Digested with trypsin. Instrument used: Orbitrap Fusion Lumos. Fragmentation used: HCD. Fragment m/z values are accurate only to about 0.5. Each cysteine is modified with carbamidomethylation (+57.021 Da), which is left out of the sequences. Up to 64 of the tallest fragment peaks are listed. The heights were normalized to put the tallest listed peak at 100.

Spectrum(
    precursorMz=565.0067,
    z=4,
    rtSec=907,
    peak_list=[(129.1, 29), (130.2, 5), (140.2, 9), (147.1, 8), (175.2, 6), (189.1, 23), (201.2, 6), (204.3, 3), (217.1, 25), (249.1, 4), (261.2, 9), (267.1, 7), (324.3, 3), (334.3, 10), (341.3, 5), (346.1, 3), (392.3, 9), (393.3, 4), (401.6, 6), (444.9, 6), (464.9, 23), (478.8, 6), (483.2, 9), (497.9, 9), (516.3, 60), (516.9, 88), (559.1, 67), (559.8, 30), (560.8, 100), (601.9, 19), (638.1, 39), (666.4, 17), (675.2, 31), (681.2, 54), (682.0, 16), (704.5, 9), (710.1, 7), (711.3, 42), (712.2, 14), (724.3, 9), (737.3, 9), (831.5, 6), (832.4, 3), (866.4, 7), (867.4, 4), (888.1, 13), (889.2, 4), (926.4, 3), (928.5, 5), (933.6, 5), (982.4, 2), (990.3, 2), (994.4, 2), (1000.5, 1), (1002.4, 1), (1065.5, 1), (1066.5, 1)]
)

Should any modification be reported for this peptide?
The answer is no.

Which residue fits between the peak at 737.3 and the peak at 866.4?
The step is 129.1; glutamate (E) has residue mass 129.0 and matches it.

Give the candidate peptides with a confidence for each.
SEEHIDSKEHAKESEEMGGK (99%)

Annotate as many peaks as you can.
560.8 (p-H2O++++); 516.3 (y14+++); 681.2 (y18+++); 711.3 (b6); 638.1 (y17+++); 129.1 (y1-H2O); 217.1 (b2); 189.1 (a2); 464.9 (b12+++); 601.9 (y11++); 666.4 (y12++); 712.2 (b6 13C); 888.1 (y16++); 261.2 (y3); 392.3 (y4); 483.2 (b4); 737.3 (y7); 704.5 (b19+++); 497.9 (y9++); 724.3 (y19+++); 147.1 (y1); 866.4 (y8); 831.5 (y15++); 933.6 (b16++); 867.4 (y8 13C); 346.1 (b3); 926.4 (b8); 204.3 (y2); 994.4 (y9); 1065.5 (y10)